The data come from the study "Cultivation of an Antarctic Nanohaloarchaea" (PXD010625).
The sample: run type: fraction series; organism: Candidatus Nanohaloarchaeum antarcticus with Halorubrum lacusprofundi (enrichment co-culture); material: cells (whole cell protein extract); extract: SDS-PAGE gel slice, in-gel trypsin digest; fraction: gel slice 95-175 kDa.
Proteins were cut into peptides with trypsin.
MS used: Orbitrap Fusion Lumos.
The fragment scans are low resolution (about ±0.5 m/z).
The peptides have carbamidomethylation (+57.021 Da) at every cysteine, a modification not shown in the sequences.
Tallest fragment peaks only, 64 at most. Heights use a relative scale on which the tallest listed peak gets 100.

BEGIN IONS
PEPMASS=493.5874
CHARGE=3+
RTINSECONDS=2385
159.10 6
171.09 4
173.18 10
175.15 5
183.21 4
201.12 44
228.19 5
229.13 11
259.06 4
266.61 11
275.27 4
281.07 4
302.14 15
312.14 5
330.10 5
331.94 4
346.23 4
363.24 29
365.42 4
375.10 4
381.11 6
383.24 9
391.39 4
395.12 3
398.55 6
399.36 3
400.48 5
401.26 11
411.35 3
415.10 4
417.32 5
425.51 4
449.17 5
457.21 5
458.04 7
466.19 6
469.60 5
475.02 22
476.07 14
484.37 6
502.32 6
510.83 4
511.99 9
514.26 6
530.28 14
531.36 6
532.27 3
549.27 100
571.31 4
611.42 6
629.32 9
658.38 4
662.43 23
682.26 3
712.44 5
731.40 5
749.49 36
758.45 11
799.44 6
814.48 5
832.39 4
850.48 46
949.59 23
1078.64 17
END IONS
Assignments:
| m/z | ion |
|---|---|
| 175.15 | y1 |
| 363.24 | y3 |
| 549.27 | y4 |
| 275.27 | y4^2+ |
| 662.43 | y5 |
| 749.49 | y6 |
| 850.48 | y7 |
| 949.59 | y8 |
| 1078.64 | y9 |
| 229.13 | b2 |
| 401.26 | b4 |
| 530.28 | b5 |
| 629.32 | b6 |
| 346.23 | y3-NH3 |
| 731.40 | y6-H2O |
| 312.14 | b3-H2O |
| 383.24 | b4-H2O |
| 799.44 | b8-H2O |
| 201.12 | a2 |
| 302.14 | a3 |
| 502.32 | a5 |
| 159.10 | imm(W) |
Peptide call: DITAEVTSLWSTR (confident, 99%)
Modified residues: none
Formula: C64H103N17O23
Precursor mass error: -0.6 ppm
Matched intensity: 64%
Neutral mass: 1477.740 Da
Residues whose order the peaks leave open: D1-I2, T3-A4, S11-T12